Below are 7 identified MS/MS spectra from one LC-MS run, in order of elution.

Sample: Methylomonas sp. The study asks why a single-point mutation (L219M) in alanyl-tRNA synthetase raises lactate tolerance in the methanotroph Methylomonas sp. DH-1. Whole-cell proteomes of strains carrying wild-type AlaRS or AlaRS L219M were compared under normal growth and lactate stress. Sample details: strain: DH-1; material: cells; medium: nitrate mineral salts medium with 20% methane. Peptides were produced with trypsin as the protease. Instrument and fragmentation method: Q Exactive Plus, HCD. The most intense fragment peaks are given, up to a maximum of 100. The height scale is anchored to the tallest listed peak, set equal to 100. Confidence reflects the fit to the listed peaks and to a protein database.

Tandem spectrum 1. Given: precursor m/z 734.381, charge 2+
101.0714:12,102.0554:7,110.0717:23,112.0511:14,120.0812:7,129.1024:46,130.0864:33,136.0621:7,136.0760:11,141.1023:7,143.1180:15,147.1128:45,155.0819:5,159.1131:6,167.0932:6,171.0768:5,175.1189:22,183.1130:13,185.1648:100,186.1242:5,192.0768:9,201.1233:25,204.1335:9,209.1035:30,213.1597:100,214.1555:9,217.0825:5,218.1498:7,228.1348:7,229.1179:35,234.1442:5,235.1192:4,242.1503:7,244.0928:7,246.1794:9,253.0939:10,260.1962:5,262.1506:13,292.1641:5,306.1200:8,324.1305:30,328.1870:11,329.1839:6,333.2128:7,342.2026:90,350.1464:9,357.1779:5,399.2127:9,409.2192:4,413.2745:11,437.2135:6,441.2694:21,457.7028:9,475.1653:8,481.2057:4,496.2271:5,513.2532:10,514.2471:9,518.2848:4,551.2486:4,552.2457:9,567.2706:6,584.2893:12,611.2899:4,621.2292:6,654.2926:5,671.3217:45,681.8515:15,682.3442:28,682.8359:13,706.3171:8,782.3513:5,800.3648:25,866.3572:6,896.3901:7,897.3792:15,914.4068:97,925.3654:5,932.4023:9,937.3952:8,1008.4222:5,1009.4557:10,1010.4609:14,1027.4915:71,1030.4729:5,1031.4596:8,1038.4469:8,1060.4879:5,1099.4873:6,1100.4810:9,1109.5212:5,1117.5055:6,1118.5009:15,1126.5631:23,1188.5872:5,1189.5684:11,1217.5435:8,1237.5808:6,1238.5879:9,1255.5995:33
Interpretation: LVEVINESANHSR
Est. probability: 0.99
Modified residues: none | Elemental formula: C61H102N20O22 | Calculated mass: 1466.7478 Da | Backbone bonds with an ion: 11 of 12
Fragment matches: 175.1189 (y1); 262.1506 (y2); 399.2127 (y3); 513.2532 (y4); 584.2893 (y5); 671.3217 (y6); 800.3648 (y7); 914.4068 (y8); 457.7028 (y8(2+)); 1027.4915 (y9); 514.2471 (y9(2+)); 1126.5631 (y10); 1255.5995 (y11); 213.1597 (b2); 342.2026 (b3); 441.2694 (b4); 496.2271 (y4-NH3); 654.2926 (y6-NH3); 782.3513 (y7-H2O); 896.3901 (y8-H2O); 897.3792 (y8-NH3); 1010.4609 (y9-NH3); 1237.5808 (y11-H2O); 185.1648 (a2); 413.2745 (a4); 201.1233 (VE-CO internal); 217.0825 (ES internal); 228.1348 (IN internal); 229.1179 (VE internal); 244.0928 (NE internal); 328.1870 (VEV internal); 357.1779 (INE internal); 102.0554 (imm(E)); 110.0717 (imm(H))

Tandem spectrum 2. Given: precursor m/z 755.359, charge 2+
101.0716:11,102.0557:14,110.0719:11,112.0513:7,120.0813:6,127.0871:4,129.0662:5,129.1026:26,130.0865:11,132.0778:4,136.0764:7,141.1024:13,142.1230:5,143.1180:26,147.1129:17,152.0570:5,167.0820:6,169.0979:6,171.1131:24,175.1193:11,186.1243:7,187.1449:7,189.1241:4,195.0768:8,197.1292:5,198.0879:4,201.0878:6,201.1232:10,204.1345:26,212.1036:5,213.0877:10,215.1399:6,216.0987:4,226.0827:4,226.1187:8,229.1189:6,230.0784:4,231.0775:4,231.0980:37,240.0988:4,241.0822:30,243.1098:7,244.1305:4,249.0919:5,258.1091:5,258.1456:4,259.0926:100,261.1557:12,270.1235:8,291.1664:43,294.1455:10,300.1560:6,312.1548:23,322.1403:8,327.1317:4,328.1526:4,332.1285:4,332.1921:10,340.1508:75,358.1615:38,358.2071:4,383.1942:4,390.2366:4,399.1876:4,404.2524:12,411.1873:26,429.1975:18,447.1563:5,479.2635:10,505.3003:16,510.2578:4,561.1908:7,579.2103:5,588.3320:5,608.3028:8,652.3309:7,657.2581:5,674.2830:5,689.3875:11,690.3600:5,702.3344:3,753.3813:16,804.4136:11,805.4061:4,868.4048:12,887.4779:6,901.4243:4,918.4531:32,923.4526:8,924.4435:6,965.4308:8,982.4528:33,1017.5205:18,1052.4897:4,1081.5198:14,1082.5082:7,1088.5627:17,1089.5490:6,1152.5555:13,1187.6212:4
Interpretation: EEVAVNDTM[+15.9949]TISGK
Est. probability: 0.99
Modified residues: oxidation on M9 | Elemental formula: C61H104N16O26S | Calculated mass: 1508.7028 Da | Backbone bonds with an ion: 12 of 13
Fragment matches: 147.1129 (y1); 204.1345 (y2); 291.1664 (y3); 404.2524 (y4); 505.3003 (y5); 652.3309 (y6); 753.3813 (y7); 868.4048 (y8); 982.4528 (y9); 1081.5198 (y10); 1152.5555 (y11); 259.0926 (b2); 358.1615 (b3); 429.1975 (b4); 129.1026 (y1-H2O); 130.0865 (y1-NH3); 186.1243 (y2-H2O); 588.3320 (y6-CH4SO); 689.3875 (y7-CH4SO); 804.4136 (y8-CH4SO); 918.4531 (y9-CH4SO); 965.4308 (y9-NH3); 1017.5205 (y10-CH4SO); 1088.5627 (y11-CH4SO); 1187.6212 (y12-CH4SO); 241.0822 (b2-H2O); 340.1508 (b3-H2O); 411.1873 (b4-H2O); 510.2578 (b5-H2O); 102.0557 (a1); 231.0980 (a2); 143.1180 (VA-CO internal); 171.1131 (VA internal); 187.1449 (TI-CO internal); 197.1292 (TI-H2O internal); 201.1232 (IS internal); 215.1399 (TI internal); 229.1189 (EV internal); 230.0784 (ND internal); 249.0919 (TM[+15.9949] internal); 258.1456 (ISG internal); 300.1560 (EVA internal)

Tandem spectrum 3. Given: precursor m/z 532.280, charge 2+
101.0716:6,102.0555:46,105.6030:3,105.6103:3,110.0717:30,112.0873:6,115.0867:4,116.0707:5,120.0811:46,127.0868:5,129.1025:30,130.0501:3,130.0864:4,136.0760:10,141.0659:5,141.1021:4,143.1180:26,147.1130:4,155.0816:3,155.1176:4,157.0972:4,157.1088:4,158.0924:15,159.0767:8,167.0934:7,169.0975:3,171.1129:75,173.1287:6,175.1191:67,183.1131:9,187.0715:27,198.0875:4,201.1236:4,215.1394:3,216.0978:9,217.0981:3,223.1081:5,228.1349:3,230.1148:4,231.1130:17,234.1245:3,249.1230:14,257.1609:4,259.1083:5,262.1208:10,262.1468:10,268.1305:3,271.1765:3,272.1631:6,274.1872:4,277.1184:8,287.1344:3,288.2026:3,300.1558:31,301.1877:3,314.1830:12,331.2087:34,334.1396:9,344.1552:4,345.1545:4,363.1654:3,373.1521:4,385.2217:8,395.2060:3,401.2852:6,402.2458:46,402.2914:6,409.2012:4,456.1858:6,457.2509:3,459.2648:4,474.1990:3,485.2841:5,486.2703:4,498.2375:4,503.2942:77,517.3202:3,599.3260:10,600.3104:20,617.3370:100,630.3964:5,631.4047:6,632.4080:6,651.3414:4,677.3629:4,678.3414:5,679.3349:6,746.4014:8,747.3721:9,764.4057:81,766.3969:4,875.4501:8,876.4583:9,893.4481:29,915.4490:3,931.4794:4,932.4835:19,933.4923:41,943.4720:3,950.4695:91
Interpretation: LGEFNTAGVR
Est. probability: 0.99
Modified residues: none | Elemental formula: C46H74N14O15 | Calculated mass: 1062.5458 Da | Backbone bonds with an ion: 9 of 9
Fragment matches: 175.1191 (y1); 274.1872 (y2); 331.2087 (y3); 402.2458 (y4); 503.2942 (y5); 617.3370 (y6); 764.4057 (y7); 893.4481 (y8); 950.4695 (y9); 171.1129 (b2); 300.1558 (b3); 157.1088 (y1-H2O); 158.0924 (y1-NH3); 257.1609 (y2-NH3); 314.1830 (y3-NH3); 385.2217 (y4-NH3); 485.2841 (y5-H2O); 486.2703 (y5-NH3); 599.3260 (y6-H2O); 600.3104 (y6-NH3); 746.4014 (y7-H2O); 747.3721 (y7-NH3); 143.1180 (a2); 272.1631 (a3); 129.1025 (GV-CO internal); 157.0972 (GV internal); 159.0767 (GE-CO internal); 187.0715 (GE internal); 198.0875 (NT-H2O internal); 216.0978 (NT internal); 228.1349 (AGV internal); 230.1148 (TAG internal); 234.1245 (FN-CO internal); 249.1230 (EF-CO internal); 259.1083 (EF-H2O internal); 262.1208 (FN internal); 277.1184 (EF internal); 287.1344 (NTA internal); 334.1396 (GEF internal); 344.1552 (NTAG internal); 345.1545 (FNT-H2O internal); 363.1654 (FNT internal); 102.0555 (imm(E)); 112.0873 (imm(R-NH3)); 120.0811 (imm(F))

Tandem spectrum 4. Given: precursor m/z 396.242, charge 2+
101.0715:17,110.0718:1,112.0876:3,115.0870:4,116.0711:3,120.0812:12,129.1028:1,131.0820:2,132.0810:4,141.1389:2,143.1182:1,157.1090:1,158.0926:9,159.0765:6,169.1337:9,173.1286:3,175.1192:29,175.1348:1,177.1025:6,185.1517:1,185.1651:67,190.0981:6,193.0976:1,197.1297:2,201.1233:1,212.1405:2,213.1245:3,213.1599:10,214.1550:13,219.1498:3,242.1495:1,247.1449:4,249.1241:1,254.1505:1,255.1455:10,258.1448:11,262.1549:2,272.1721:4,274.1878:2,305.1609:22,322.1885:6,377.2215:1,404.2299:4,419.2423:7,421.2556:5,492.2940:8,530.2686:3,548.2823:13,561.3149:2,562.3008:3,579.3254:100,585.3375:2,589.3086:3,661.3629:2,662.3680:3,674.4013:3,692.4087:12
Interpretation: VISAVFR
Est. probability: 0.99
Modified residues: none | Elemental formula: C37H62N10O9 | Calculated mass: 790.4701 Da | Backbone bonds with an ion: 6 of 6
Fragment matches: 175.1192 (y1); 322.1885 (y2); 421.2556 (y3); 492.2940 (y4); 579.3254 (y5); 692.4087 (y6); 213.1599 (b2); 157.1090 (y1-H2O); 158.0926 (y1-NH3); 305.1609 (y2-NH3); 404.2299 (y3-NH3); 561.3149 (y5-H2O); 562.3008 (y5-NH3); 674.4013 (y6-H2O); 185.1651 (a2); 131.0820 (SA-CO internal); 159.0765 (SA internal); 173.1286 (IS-CO internal); 201.1233 (IS internal); 219.1498 (VF-CO internal); 247.1449 (VF internal); 258.1448 (SAV internal); 112.0876 (imm(R-NH3)); 120.0812 (imm(F))

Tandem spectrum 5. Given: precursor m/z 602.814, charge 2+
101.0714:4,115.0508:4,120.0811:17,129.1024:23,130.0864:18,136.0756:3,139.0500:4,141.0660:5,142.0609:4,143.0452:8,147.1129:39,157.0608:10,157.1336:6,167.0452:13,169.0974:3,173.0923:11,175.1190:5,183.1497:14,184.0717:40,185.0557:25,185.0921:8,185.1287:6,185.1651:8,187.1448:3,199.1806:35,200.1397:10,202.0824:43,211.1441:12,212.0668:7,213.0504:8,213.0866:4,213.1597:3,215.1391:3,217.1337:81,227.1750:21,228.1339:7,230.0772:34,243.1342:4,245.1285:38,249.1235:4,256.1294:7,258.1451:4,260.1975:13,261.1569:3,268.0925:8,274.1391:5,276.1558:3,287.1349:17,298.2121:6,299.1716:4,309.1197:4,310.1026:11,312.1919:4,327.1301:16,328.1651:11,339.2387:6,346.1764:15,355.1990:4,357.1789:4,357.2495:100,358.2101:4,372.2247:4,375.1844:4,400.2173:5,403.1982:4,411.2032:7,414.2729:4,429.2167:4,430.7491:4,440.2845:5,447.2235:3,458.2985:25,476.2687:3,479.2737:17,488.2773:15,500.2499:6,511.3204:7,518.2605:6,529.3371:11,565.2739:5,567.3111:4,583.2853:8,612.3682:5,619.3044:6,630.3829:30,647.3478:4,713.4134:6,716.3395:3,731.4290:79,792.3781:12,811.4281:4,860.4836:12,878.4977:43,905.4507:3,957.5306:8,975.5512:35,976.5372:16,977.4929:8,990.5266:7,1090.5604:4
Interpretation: NDPFTTATPLK
Est. probability: 0.99
Modified residues: none | Elemental formula: C54H85N13O18 | Calculated mass: 1203.6136 Da | Backbone bonds with an ion: 9 of 10
Fragment matches: 147.1129 (y1); 260.1975 (y2); 357.2495 (y3); 458.2985 (y4); 529.3371 (y5); 630.3829 (y6); 731.4290 (y7); 878.4977 (y8); 975.5512 (y9); 488.2773 (y9(2+)); 230.0772 (b2); 327.1301 (b3); 129.1024 (y1-H2O); 130.0864 (y1-NH3); 339.2387 (y3-H2O); 440.2845 (y4-H2O); 511.3204 (y5-H2O); 612.3682 (y6-H2O); 713.4134 (y7-H2O); 860.4836 (y8-H2O); 430.7491 (y8-H2O(2+)); 479.2737 (y9-H2O(2+)); 212.0668 (b2-H2O); 213.0504 (b2-NH3); 309.1197 (b3-H2O); 310.1026 (b3-NH3); 202.0824 (a2); 173.0923 (TA internal); 183.1497 (PL-CO internal); 185.0921 (DP-CO internal); 211.1441 (PL internal); 213.0866 (DP internal); 217.1337 (PF-CO internal); 245.1285 (PF internal); 249.1235 (FT internal); 256.1294 (TTA-H2O internal); 274.1391 (TTA internal); 312.1919 (TPL internal); 328.1651 (PFT-H2O internal); 346.1764 (PFT internal); 375.1844 (TTAT internal); 447.2235 (PFTT internal); 518.2605 (PFTTA internal); 619.3044 (PFTTAT internal); 120.0811 (imm(F))

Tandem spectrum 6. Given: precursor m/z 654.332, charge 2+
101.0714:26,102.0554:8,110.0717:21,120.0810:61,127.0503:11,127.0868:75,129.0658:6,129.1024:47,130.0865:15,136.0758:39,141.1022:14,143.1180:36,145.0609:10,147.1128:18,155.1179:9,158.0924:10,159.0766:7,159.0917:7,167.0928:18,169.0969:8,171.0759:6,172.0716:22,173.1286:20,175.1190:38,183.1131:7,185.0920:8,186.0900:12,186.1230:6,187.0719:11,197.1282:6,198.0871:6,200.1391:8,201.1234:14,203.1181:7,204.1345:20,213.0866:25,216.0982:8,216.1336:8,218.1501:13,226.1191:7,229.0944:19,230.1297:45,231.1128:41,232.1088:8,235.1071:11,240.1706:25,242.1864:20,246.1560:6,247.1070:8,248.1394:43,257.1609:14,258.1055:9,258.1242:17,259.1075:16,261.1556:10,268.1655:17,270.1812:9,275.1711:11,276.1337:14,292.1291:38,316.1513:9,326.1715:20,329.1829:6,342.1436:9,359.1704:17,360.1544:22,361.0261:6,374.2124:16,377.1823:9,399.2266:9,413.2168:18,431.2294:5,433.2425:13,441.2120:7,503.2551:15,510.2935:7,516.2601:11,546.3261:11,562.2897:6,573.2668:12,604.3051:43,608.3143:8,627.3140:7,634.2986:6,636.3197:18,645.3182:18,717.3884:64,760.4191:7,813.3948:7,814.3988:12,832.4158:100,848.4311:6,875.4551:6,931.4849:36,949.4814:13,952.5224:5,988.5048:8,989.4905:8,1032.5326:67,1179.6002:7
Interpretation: QFTVDLTEQAR
Est. probability: 0.99
Modified residues: none | Elemental formula: C56H90N16O20 | Calculated mass: 1306.6517 Da | Backbone bonds with an ion: 10 of 10
Fragment matches: 175.1190 (y1); 246.1560 (y2); 374.2124 (y3); 503.2551 (y4); 604.3051 (y5); 717.3884 (y6); 832.4158 (y7); 931.4849 (y8); 1032.5326 (y9); 1179.6002 (y10); 276.1337 (b2); 377.1823 (b3); 158.0924 (y1-NH3); 814.3988 (y7-H2O); 258.1242 (b2-H2O); 259.1075 (b2-NH3); 359.1704 (b3-H2O); 360.1544 (b3-NH3); 573.2668 (b5-H2O); 101.0714 (a1); 248.1394 (a2); 316.1513 (TVD internal); 102.0554 (imm(E)); 120.0810 (imm(F))

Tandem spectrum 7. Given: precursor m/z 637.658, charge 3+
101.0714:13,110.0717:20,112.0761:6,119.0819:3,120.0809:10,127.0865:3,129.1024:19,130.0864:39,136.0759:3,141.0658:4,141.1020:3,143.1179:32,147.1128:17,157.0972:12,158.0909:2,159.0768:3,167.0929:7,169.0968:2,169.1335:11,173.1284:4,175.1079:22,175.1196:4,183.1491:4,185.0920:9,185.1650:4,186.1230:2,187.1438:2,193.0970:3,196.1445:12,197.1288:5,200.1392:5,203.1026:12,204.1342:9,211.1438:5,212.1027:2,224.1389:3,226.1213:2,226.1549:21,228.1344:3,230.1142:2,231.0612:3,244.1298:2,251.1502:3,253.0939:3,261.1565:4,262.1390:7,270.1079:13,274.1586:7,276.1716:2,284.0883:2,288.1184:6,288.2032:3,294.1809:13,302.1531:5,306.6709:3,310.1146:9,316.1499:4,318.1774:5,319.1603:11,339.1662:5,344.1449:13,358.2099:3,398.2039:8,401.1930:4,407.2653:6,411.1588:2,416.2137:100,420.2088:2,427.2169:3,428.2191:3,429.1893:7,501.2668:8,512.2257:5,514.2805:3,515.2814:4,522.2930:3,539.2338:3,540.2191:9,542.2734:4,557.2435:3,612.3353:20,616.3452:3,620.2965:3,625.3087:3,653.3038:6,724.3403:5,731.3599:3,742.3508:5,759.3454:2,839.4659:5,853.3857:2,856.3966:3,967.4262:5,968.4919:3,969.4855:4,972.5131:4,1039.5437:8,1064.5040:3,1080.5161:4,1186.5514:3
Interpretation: TTQGSFHIAEGGLPVPGDK
Est. probability: 0.99
Modified residues: none | Elemental formula: C84H131N23O28 | Calculated mass: 1909.9534 Da | Backbone bonds with an ion: 12 of 18
Fragment matches: 147.1128 (y1); 262.1390 (y2); 319.1603 (y3); 416.2137 (y4); 515.2814 (y5); 612.3353 (y6); 306.6709 (y6(2+)); 839.4659 (y9); 968.4919 (y10); 1039.5437 (y11); 203.1026 (b2); 759.3454 (b7); 1186.5514 (b12); 129.1024 (y1-H2O); 130.0864 (y1-NH3); 244.1298 (y2-H2O); 398.2039 (y4-H2O); 185.0920 (b2-H2O); 175.1079 (a2); 169.1335 (PV-CO internal); 183.1491 (LP-CO internal); 197.1288 (PV internal); 211.1438 (LP internal); 212.1027 (TQ-H2O internal); 228.1344 (GGL internal); 230.1142 (TQ internal); 251.1502 (HI internal); 270.1079 (PGD internal); 294.1809 (PVP internal); 407.2653 (LPVP internal); 429.1893 (GSFH internal); 101.0714 (imm(Q)); 110.0717 (imm(H)); 120.0809 (imm(F))